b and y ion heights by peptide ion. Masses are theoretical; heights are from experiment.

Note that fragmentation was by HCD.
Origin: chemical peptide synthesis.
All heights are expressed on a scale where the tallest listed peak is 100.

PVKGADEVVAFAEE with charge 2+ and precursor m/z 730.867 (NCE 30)
148.06 66 y1
197.13 12 b2
277.10 58 y2
325.22 16 b3
348.14 56 y3
382.24 2 b4
398.71 26 b8^2
448.25 50 b9^2
453.28 10 b5
483.77 78 b10^2
495.21 26 y4
557.30 26 b11^2
566.25 14 y5
568.31 16 b6
592.82 8 b12^2
657.34 4 b13^2
665.31 6 y6
697.35 26 b7
796.42 64 b8
895.49 62 b9
966.53 100 b10
1113.59 46 b11
1184.63 36 b12
1264.61 4 y12
1313.67 6 b13

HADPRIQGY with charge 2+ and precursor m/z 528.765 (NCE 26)
182.08 2 y1
209.10 48 b2
239.10 3 y2
324.13 96 b3
367.16 1 y3
409.72 7 b7^2
438.23 4 b8^2
733.40 100 y6
848.43 18 y7
919.46 13 y8

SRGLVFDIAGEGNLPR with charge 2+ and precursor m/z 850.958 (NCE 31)
175.12 15 y1
244.14 14 b2
272.17 17 y2
385.26 3 y3
513.31 4 b5
556.32 32 y5
658.83 4 b13^2
685.36 2 y6
715.38 9 b14^2
742.38 8 y7
775.41 93 b7
813.42 18 y8
888.49 4 b8
926.51 100 y9
959.53 9 b9
1041.53 14 y10
1145.59 21 b11
1188.60 19 y11
1287.67 12 y12
1316.66 9 b13
1429.74 17 b14
1457.77 15 y14